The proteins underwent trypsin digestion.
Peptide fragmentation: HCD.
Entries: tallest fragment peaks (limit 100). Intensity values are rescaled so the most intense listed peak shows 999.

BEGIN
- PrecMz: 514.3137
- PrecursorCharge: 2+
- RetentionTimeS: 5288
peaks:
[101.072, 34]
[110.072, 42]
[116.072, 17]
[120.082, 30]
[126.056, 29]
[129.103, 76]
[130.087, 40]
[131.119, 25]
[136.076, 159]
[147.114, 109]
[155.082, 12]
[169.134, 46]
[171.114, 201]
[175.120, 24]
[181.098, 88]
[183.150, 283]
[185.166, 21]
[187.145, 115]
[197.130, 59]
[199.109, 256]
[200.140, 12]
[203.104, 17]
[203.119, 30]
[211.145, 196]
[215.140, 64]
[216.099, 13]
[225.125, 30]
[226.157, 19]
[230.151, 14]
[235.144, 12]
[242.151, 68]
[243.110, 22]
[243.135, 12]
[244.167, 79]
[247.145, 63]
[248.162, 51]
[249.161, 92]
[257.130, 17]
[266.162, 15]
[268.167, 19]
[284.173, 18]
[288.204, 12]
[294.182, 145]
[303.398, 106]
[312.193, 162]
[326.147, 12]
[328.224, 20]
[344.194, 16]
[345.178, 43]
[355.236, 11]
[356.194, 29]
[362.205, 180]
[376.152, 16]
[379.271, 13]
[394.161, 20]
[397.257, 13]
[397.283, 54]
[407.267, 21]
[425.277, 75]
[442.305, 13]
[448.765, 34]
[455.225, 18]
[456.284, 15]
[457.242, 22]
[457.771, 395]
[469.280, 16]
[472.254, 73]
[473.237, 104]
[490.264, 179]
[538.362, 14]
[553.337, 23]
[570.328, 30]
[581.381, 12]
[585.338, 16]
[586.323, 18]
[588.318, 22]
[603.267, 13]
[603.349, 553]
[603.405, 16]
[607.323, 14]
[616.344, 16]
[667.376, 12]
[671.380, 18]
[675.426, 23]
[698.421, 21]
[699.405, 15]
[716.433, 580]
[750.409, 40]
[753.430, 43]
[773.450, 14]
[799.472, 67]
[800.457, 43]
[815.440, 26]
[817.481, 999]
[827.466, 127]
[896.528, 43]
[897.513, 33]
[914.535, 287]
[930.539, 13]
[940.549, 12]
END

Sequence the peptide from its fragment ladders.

Precursor at m/z 514.3137 and 2+, hence neutral mass 1026.613 Da.

Take water plus a proton (19.018) as the start and read the y series from the C-terminus:
y1 147.114: +128.096 = K
y2 248.162: +101.048 = T
y3 362.205: +114.043 = N
y4 490.264: +128.059 = Q
y5 603.349: +113.085 = L/I
y6 716.433: +113.084 = L/I
y7 817.481: +101.048 = T
y8 914.535: +97.054 = P
Remainder from the last y ion to MH+: 113.09 = L/I

b series, reading in from the N-terminus, initial value a proton (1.007):
b2 211.145: +210.138 = tentatively L/I + P, order unknown
b3 312.193: +101.048 = T
b4 425.277: +113.084 = L/I
b5 538.362: +113.085 = L/I

The match is LPTLLQNTK (calculated mass 1026.607 Da). Telling L from I takes more than these masses.

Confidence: very strong, 99%
Fragment annotation:
  817.481 y7
  716.433 y6
  603.349 y5
  457.771 y8(2+)
  914.535 y8
  183.150 a2
  199.109 int. PT
  171.114 int. PT-CO
  211.145 b2
  362.205 y3
  490.264 y4
  312.193 b3
  294.182 b3-H2O
  187.145 int. TL-CO
  147.114 y1
  473.237 y4-NH3
  181.098 int. PT-H2O
  129.103 y1-H2O
  425.277 b4
  472.254 y4-H2O
  242.151 int. LQ
  799.472 y7-H2O
  215.140 int. TL
  197.130 int. TL-H2O
  397.283 a4
  248.162 y2
  345.178 y3-NH3
  800.457 y7-NH3
  896.528 y8-H2O
  130.087 y1-NH3
  101.072 Q immonium
  448.765 y8-H2O(2+)
  897.513 y8-NH3
  356.194 int. LQN
  553.337 int. PTLLQ
  243.110 int. QN
  457.242 int. LQNT
  407.267 b4-H2O
  698.421 y6-H2O
  328.224 int. TLL
  586.323 y5-NH3
  344.194 y3-H2O
  469.280 int. LLQN
  585.338 y5-H2O
  699.405 y6-NH3
  456.284 int. TLLQ
  538.362 b5
  230.151 y2-H2O
  216.099 int. NT
  667.376 int. PTLLQN
  355.236 int. LLQ